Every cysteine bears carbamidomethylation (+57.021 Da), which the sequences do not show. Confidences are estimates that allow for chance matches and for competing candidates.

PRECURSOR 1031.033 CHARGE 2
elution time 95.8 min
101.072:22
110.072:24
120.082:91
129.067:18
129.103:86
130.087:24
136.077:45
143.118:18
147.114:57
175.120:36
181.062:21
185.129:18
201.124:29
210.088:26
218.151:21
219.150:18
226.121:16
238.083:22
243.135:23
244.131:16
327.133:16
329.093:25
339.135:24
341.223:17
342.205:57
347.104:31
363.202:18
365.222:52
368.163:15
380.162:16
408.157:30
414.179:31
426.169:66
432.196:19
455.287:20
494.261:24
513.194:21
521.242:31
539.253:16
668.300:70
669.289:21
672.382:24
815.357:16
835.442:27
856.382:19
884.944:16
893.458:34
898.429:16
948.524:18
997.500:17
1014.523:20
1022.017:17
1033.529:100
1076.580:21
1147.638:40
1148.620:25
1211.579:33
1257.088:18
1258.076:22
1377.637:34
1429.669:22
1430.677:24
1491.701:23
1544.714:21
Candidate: GRLDETPEVVDFADKLEK - fairly high
Modifications: none | Theoretical neutral mass: 2060.0426 Da | Explained intensity: 22% | Protein's organism: Candida albicans | Stretches of unproven order: G1-E8, V10-D11, F12-D14, K15-L16
What each peak is: 147.114 [y1+], 898.429 [b8+], 997.500 [b9+], 1211.579 [b11+], 1544.714 [b14+], 893.458 [b16++], 129.103 [y1-H2O+], 130.087 [y1-NH3+], 884.944 [b16-NH3++], 1022.017 [precursor-H2O++], 120.082 [immonium F]

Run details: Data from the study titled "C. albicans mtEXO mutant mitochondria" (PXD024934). The sample was prepared from Candida albicans. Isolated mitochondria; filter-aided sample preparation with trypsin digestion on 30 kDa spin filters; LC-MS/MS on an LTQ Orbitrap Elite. Proteolysis was carried out with trypsin. These are HCD spectra acquired on LTQ Orbitrap Elite.